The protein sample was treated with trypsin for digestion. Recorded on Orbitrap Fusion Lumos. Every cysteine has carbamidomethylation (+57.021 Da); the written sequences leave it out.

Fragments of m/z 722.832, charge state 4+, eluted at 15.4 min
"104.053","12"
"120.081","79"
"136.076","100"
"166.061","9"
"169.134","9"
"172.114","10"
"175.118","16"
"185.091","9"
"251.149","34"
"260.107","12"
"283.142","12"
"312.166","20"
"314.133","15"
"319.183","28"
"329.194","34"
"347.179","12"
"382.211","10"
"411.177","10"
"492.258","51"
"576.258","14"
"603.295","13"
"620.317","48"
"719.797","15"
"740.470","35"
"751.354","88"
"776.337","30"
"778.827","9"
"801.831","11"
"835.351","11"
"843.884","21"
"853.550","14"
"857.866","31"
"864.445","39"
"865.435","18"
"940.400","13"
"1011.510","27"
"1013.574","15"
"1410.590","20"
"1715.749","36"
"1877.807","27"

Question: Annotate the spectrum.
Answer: 175.118 -> y1 +R | 329.194 -> y3 +PG | 492.258 -> y4 +Y | 620.317 -> y5 +Q | 751.354 -> y6 +M | 864.445 -> y7 +L | 1011.510 -> y8 +F | 251.149 -> b2 +IH | 411.177 -> b3 +C | 719.797 -> b11++ | 776.337 -> b12++ +L | 857.866 -> b13++ +Y | 1877.807 -> b14 +Y | 312.166 -> y3-NH3 | 603.295 -> y5-NH3 | 260.107 -> internal MQ | 104.053 -> immonium M | 120.081 -> immonium F | 136.076 -> immonium Y

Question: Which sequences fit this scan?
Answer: IHCETDEKDFYLYYFLMQYPGR (confidence 99%)

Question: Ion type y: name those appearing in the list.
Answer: y1, y3, y4, y5, y6, y7 and y8.

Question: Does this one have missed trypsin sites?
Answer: Total missed: 1 (after K8).